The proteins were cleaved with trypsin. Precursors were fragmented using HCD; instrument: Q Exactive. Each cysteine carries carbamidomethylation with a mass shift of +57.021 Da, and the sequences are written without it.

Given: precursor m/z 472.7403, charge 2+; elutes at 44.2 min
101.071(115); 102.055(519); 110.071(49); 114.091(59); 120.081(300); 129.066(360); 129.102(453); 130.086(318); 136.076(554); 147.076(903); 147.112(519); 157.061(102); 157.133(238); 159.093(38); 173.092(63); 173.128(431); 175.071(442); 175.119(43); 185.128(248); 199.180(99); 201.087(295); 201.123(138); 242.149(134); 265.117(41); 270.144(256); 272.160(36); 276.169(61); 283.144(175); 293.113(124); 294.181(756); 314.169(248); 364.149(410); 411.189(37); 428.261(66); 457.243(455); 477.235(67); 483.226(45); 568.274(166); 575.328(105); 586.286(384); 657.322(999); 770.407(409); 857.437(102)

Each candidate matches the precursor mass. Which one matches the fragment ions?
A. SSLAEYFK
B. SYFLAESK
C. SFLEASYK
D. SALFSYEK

Candidate A.

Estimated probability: 99%
Assigned peaks: 102.055 is imm E, 120.081 is imm F, 129.102 is y1-H2O+, 130.086 is y1-NH3+, 136.076 is imm Y, 147.076 is a2+, 147.112 is y1+, 157.061 is b2-H2O+, 157.133 is internal-LA-CO, 173.092 is internal-AE-CO, 173.128 is internal-SL-CO, 175.071 is b2+, 185.128 is internal-LA, 201.087 is internal-AE, 201.123 is internal-SL, 265.117 is internal-EY-CO, 270.144 is b3-H2O+, 272.160 is internal-SLA, 276.169 is y2-H2O+, 293.113 is internal-EY, 294.181 is y2+, 314.169 is internal-LAE, 364.149 is internal-AEY, 457.243 is y3+, 477.235 is internal-LAEY, 568.274 is y4-H2O+, 586.286 is y4+, 657.322 is y5+, 770.407 is y6+, 857.437 is y7+